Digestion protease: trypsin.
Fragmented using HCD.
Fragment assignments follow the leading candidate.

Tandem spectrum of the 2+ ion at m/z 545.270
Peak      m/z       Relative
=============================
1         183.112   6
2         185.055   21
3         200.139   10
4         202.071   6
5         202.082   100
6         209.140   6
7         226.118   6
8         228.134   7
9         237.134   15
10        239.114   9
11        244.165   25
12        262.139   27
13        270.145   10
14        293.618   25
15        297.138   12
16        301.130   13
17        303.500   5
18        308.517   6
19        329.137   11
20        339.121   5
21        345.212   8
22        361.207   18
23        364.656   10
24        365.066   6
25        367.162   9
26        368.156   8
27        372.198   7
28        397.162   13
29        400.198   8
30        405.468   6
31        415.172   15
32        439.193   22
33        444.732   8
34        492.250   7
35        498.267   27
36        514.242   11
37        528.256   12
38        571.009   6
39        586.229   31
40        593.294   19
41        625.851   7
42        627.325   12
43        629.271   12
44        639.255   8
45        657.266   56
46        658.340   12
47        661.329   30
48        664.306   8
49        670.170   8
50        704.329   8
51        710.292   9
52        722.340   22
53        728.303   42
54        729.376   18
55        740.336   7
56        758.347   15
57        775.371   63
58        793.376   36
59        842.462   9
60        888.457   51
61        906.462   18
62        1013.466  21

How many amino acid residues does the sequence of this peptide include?
It contains 9 residues.

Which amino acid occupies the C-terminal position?
The residue is lysine (K).

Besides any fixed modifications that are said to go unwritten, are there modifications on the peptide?
None to report.

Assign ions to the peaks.
| m/z | ion |
|---|---|
| 262.14 | y2 +DK |
| 361.21 | y3 +V |
| 498.27 | y4 +H |
| 661.33 | y5 +Y |
| 775.37 | y6 +N |
| 888.46 | y7 +L |
| 444.73 | y7++ |
| 202.08 | b2 +SN |
| 758.35 | y6-NH3 |
| 185.06 | b2-NH3 |
| 400.20 | int(YHV) |
| 415.17 | int(NYH) |
| 514.24 | int(NYHV) |
| 528.26 | int(LNYH) |

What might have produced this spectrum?
- SNLNYHVDK - very high, 99%